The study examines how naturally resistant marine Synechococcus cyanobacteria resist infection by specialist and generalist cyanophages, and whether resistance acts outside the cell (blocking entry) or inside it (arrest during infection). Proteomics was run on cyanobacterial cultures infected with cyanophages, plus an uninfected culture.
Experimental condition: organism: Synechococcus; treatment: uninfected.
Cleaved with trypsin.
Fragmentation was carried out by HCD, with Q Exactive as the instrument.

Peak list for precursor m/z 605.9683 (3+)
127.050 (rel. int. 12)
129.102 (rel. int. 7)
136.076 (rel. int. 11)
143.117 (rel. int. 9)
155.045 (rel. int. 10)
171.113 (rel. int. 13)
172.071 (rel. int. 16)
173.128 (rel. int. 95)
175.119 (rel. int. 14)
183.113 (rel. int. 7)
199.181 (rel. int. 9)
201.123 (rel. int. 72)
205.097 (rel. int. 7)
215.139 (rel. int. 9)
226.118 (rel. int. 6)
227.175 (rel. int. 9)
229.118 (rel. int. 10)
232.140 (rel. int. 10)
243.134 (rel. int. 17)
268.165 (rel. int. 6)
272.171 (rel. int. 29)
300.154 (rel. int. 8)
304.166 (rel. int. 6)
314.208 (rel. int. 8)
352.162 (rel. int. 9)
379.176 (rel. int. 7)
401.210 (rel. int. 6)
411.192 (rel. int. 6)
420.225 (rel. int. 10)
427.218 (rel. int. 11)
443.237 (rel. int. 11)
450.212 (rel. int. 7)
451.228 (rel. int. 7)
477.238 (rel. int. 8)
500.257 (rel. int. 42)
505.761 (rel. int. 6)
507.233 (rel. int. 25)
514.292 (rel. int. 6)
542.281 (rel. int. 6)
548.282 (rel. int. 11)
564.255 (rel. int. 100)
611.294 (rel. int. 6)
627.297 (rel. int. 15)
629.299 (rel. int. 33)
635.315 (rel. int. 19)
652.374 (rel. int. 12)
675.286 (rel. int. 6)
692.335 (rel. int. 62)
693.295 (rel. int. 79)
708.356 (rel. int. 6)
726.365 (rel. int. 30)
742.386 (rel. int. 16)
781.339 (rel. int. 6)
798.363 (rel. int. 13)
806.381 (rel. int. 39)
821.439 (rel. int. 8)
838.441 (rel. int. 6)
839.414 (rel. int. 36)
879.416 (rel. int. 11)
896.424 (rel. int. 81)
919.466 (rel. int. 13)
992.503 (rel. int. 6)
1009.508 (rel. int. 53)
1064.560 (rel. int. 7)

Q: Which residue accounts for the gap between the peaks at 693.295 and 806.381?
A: Difference 113.086, in line with leucine or isoleucine (L/I) (residue mass 113.084).

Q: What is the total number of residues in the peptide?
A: Its length is 18 residues.

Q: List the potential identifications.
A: GNPTVEAEVLLEGGAM[+15.9949]GR
Probability correct: 0.99
Not ruled out: nothing close

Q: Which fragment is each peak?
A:
  175.12 y1+
  232.14 y2+
  379.18 y3+
  450.21 y4+
  507.23 y5+
  564.26 y6+
  693.30 y7+
  806.38 y8+
  919.47 y9+
  172.07 b2+
  798.36 b8+
  443.24 y5-CH4SO+
  500.26 y6-CH4SO+
  629.30 y7-CH4SO+
  675.29 y7-H2O+
  742.39 y8-CH4SO+
  155.05 b2-NH3+
  352.16 b4-H2O+
  451.23 b5-H2O+
  781.34 b8-NH3+
  879.42 b9-H2O+
  992.50 b10-H2O+
  300.15 VEA internal
  427.22 PTVE internal
  627.30 PTVEAE internal

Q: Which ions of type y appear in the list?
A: y1, y2, y3, y4, y5, y6, y7, y8 and y9.

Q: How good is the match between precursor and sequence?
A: Using the theoretical m/z of 605.9684, one obtains an error of -0.1 ppm.

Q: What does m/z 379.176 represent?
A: The signal at m/z 379.176 is annotated y3+: the last 3 residues (MGR), charge 1+.